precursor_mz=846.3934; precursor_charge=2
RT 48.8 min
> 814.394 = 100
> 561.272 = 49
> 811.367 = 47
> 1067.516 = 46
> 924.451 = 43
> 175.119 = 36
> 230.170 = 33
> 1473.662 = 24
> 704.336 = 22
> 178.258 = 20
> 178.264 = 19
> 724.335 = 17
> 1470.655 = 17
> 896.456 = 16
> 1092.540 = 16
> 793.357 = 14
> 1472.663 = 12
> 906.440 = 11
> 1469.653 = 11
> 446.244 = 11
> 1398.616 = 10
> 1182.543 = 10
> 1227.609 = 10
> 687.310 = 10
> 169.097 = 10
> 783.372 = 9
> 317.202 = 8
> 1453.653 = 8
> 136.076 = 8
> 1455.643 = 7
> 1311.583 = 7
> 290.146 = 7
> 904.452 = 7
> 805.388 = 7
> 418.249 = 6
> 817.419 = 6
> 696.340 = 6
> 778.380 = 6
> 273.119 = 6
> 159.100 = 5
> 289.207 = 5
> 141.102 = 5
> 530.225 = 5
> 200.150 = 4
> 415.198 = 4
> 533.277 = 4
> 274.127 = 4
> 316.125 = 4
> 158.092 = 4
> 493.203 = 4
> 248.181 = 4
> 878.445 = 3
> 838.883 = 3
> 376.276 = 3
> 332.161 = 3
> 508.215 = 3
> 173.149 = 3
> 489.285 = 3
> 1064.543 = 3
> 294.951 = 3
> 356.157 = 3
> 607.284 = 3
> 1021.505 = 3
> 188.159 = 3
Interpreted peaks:
- 175.119: y1 +R
- 290.146: y2 +D
- 317.202: b1 +[+229.1629]-S
- 446.244: b2 +E
- 561.272: b3 +D
- 724.335: b4 +Y
- 811.367: b5 +S
- 924.451: b6 +L
- 1021.505: b7 +P
- 1092.540: b8 +A
- 158.092: y1-17
- 273.119: y2-17
- 607.284: y5-64
- 704.336: y6-64
- 817.419: y7-64
- 904.452: y8-64
- 1067.516: y9-64
- 1182.543: y10-64
- 1311.583: y11-64
- 793.357: b5-18
- 906.440: b6-18
- 289.207: a1
- 418.249: a2
- 533.277: a3
- 696.340: a4
- 783.372: a5
- 896.456: a6
- 1064.543: a8
- 814.394: precursor-64^2
- 332.161: internal-PAY
- 136.076: immonium Y
- 230.170: tag ion
ID: [+229.1629]-SEDYSLPAYM[+15.9949]DR - 99%
Chemical formula: C70[13C]4H111N16[15N]O26S
Share of listed intensity explained: 70%
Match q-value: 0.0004
From protein: Cytochrome c oxidase subunit 4 (LOC100770670, G3GRW1)
Residues: 30-41
Taxon: Cricetulus griseus
Measured neutral mass: 1690.772 Da

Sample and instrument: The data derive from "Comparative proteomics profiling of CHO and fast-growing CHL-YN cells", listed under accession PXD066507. The sample was sourced from Cricetulus griseus. The sample: tmt channels: CHO-K1-IgG cells, CHL-YN-IgG cells, lung tissue (triplicates); fraction: 23. The digesting enzyme was trypsin. Tandem mass spectra were obtained on Orbitrap Fusion Lumos by means of HCD fragmentation.